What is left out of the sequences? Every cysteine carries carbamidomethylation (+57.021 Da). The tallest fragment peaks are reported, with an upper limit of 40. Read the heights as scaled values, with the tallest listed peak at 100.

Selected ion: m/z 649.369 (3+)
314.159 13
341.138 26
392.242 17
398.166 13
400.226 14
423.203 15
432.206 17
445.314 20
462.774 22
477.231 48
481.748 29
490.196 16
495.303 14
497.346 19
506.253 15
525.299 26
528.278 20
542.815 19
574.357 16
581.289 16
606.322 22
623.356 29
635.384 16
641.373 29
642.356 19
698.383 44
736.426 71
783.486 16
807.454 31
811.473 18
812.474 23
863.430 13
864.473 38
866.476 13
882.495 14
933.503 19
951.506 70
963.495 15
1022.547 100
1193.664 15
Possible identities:
* IGIASQALGIASGAYELALK	high
PTMs: none | Theoretical neutral mass: 1945.0884 Da | Explained intensity: 46% | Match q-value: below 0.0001 | Precursor neutral mass: 1945.085 Da
Peak assignments: int AYEL = 477.231, b7-H2O = 623.356, b7 = 641.373, y6 = 736.426, y7 = 807.454, b9 = 811.473, y8 = 864.473, y9-H2O = 933.503, y9 = 951.506, y10 = 1022.547, b14-NH3 = 1193.664

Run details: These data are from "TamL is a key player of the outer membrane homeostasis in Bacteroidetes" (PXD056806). Sample from Flavobacterium johnsoniae. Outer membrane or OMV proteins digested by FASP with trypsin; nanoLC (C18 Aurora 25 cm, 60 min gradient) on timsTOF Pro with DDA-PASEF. Experimental condition: medium: CYE medium. Enzyme: trypsin. The mass spectrometer was timsTOF Pro.